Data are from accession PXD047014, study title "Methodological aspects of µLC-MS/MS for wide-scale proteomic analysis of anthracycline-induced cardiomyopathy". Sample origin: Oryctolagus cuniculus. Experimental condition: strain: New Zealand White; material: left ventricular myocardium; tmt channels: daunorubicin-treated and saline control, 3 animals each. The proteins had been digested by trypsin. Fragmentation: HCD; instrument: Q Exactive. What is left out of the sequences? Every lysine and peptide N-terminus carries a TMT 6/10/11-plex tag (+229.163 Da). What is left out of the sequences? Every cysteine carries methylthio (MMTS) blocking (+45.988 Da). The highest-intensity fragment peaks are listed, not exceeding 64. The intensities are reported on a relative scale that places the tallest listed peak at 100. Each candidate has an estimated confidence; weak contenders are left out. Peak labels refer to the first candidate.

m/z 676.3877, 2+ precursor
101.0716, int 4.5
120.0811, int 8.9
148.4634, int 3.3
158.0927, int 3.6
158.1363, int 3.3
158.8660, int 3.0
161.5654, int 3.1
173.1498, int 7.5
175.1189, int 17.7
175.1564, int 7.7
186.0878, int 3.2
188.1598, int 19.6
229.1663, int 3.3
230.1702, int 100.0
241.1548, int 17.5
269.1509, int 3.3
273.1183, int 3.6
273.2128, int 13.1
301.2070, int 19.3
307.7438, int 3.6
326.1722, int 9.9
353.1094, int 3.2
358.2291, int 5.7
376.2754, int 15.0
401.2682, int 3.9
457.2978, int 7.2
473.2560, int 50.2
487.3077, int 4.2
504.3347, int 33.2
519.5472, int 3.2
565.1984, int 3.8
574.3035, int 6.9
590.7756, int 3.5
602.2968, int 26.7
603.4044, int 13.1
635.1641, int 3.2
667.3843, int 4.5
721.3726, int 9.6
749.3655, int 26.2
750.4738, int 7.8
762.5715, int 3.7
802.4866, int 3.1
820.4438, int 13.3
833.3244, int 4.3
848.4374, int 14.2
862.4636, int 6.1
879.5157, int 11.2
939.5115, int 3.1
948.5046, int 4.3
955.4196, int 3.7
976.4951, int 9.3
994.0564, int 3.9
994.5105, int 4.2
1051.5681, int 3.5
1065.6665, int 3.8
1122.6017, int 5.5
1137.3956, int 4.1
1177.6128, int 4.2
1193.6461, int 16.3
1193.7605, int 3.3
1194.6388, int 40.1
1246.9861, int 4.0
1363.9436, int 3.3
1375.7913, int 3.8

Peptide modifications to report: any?
Negative.

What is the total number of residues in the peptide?
It contains 8 residues.

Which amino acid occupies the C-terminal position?
Residue: lysine (K).

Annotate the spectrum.
tag ion at 230.1702, b_3 at 473.2560, y_2 at 504.3347, b_4 at 602.2968, b_5 at 749.3655, b_1 at 301.2070, y_1 at 376.2754, b_6 at 848.4374, a_6 at 820.4438, a_1 at 273.2128, y_3 at 603.4044, y_5 at 879.5157, a_5 at 721.3726, b_7 at 976.4951, imm(F) at 120.0811, y_4 at 750.4738, a_4 at 574.3035, b_2 at 358.2291, imm(Q) at 101.0716, precursor-H2O++ at 667.3843, a_7 at 948.5046, y_2-NH3 at 487.3077, y_7 at 1051.5681

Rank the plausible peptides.
1) AGDEFVQK - confident, 99%